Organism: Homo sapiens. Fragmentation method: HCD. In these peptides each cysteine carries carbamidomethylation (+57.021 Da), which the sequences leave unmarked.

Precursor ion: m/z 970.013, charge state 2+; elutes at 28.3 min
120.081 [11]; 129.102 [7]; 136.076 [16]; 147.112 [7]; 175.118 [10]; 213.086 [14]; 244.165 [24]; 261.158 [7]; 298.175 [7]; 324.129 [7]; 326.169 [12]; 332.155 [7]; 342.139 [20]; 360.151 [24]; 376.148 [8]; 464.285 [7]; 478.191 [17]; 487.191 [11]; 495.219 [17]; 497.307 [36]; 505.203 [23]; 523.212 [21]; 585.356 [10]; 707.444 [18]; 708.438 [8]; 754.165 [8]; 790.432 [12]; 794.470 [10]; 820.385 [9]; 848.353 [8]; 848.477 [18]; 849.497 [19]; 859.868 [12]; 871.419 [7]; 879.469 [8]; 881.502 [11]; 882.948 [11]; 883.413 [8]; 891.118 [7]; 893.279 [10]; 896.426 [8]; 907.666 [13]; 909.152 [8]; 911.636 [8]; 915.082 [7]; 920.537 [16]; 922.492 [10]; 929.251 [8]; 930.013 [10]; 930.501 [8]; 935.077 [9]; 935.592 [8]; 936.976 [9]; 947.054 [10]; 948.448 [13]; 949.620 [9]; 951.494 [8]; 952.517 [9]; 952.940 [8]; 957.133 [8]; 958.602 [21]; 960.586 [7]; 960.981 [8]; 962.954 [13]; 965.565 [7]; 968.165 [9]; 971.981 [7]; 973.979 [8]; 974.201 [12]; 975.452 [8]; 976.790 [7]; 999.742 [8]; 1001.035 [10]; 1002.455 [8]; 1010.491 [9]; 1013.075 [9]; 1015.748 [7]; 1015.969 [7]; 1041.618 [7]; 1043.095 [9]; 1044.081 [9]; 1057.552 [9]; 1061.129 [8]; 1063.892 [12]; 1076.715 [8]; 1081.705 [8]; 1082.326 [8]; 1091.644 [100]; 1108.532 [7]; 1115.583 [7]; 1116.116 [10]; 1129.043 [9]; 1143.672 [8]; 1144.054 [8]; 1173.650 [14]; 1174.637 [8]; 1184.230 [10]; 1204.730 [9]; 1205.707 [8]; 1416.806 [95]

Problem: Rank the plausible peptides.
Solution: SSGGAYPN(deam)IPLSSPLPGVPK
Probability correct: 99%

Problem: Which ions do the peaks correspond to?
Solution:
1091.644 y11
1416.806 y14
497.307 y5
360.151 b5
244.165 y2
505.203 b6-H2O
523.212 b6
342.139 b5-H2O
707.444 y7
495.219 a6
136.076 imm(Y)
326.169 int. PN(deam)I
790.432 y15(2+)
881.502 y9
794.470 y8
1204.730 y12
376.148 int. YPN(deam)
129.102 y1-H2O
147.112 y1
332.155 a5
464.285 int. PLPGV
298.175 int. PLS

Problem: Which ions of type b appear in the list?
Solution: b5 and b6.

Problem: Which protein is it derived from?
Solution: Mitochondrial-processing peptidase subunit alpha (PMPCA, Q10713), residues 34 to 53.